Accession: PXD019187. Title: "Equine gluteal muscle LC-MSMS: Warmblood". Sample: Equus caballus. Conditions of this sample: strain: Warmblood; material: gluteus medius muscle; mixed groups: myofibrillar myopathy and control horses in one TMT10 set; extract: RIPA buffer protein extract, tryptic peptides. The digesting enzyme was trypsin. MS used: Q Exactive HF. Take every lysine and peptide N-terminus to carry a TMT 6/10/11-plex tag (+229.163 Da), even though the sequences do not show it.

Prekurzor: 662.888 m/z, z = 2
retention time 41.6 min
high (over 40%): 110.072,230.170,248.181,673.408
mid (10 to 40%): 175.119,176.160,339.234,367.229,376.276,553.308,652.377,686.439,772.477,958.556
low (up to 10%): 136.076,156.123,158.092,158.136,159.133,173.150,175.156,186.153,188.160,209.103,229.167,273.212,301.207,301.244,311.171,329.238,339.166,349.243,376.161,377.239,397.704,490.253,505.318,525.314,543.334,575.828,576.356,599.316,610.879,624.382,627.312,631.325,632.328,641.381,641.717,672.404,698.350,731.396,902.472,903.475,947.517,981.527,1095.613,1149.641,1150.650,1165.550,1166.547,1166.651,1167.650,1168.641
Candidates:
1) HWVPAEK | high
PTMs: only the fixed ones; Formula: C57[13C]8H99N13[15N]2O14; Calculated monoisotopic mass: 1323.7705 Da; Matched intensity: 57%; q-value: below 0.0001; Neutral mass: 1323.761 Da; Residues the ladder does not order: none
Peak assignments: 110.07 (imm. H), 230.17 (intact tag), 339.23 (a1), 367.23 (b1), 376.28 (y1), 505.32 (y2), 525.31 (a2), 553.31 (b2), 576.36 (y3), 624.38 (a3), 652.38 (b3), 673.41 (y4), 772.48 (y5), 958.56 (y6)